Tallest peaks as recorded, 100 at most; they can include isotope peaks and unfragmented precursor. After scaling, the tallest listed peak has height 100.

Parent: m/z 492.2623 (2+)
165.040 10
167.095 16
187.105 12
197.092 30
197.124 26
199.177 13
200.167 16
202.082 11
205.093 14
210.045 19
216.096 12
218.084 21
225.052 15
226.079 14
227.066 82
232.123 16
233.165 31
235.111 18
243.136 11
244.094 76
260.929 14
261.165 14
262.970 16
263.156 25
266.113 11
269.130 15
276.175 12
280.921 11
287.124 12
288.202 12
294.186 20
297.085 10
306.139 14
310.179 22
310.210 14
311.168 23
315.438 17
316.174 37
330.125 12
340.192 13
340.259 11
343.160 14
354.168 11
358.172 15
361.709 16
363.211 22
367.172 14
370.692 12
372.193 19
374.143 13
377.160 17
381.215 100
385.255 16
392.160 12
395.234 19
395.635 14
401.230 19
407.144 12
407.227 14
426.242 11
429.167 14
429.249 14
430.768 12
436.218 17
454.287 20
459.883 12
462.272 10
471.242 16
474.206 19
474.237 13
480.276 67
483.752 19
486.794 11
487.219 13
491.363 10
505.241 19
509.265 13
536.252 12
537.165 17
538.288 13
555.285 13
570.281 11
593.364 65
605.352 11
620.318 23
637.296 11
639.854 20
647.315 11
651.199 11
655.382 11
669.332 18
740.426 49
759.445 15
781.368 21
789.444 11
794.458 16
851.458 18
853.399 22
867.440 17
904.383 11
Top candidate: DQFLVSFK
Posterior probability: 99%
Modifications: none; Precursor error: -2.4 ppm; Bond coverage: 5 of 7; Measured neutral mass: 982.510 Da; Residues whose order the peaks leave open: D1-Q2, F7-K8
Peak assignments:
294.186,y2
381.215,y3
480.276,y4
593.364,y5
740.426,y6
244.094,b2
462.272,y4-H2O
361.709,y6-H2O++
851.458,y7-NH3
426.242,y7-NH3++
226.079,b2-H2O
227.066,b2-NH3
487.219,b4-NH3
216.096,a2
483.752,p-NH3++

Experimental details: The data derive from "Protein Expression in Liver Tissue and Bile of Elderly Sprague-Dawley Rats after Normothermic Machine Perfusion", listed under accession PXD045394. The sample is from Rattus norvegicus. Conditions of this sample: strain: Sprague-Dawley; material: liver tissue. The proteins had been digested by trypsin. Run on impact II.